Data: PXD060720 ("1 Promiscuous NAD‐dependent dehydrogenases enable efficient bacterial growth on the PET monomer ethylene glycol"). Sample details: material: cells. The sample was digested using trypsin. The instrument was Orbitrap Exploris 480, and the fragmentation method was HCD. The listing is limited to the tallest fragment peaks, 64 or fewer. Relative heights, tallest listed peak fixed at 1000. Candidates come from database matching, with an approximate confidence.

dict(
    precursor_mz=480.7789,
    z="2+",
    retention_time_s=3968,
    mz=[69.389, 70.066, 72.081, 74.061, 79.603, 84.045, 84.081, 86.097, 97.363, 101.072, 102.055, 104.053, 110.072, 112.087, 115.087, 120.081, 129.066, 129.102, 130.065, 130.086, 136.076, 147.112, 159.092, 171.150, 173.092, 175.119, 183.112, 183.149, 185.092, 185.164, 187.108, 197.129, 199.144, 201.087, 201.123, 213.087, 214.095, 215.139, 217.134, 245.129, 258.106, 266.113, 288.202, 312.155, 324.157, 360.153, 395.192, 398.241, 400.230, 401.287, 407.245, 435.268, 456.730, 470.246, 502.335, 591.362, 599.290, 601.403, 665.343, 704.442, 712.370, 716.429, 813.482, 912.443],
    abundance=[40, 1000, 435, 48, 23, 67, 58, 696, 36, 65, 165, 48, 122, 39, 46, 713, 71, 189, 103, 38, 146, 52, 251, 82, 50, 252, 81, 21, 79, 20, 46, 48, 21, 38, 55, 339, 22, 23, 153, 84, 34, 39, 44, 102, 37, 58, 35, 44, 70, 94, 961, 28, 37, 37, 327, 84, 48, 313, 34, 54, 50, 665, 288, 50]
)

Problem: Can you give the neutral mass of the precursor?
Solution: 959.543 Da [(m/z − 1.00728) × 2].

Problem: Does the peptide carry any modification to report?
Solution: Negative.

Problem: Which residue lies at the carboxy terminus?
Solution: Arginine, symbol R.

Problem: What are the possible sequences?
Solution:
  FPDVTLIR (prob. 99%)

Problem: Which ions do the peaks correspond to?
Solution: 175.119 [y1+] | 288.202 [y2+] | 401.287 [y3+] | 502.335 [y4+] | 601.403 [y5+] | 716.429 [y6+] | 813.482 [y7+] | 407.245 [y7++] | 245.129 [b2+] | 360.153 [b3+] | 398.241 [y7-H2O++] | 217.134 [a2+] | 183.112 [int VT-H2O] | 185.092 [int PD-CO] | 197.129 [int TL-H2O] | 201.123 [int VT] | 213.087 [int PD] | 215.139 [int TL] | 312.155 [int PDV] | 70.066 [imm(P)] | 72.081 [imm(V)] | 74.061 [imm(T)] | 86.097 [imm(L/I)] | 112.087 [imm(R-NH3)] | 120.081 [imm(F)]

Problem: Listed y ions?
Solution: y1, y2, y3, y4, y5, y6 and y7.

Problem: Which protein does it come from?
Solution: Transcriptional regulator, AraC family with amidase-like domain (Pden_3933, A1B905), residues 158 to 165.

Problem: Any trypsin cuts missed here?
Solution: It has none.

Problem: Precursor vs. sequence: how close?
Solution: Using the theoretical m/z of 480.7793, one obtains an error of -0.8 ppm.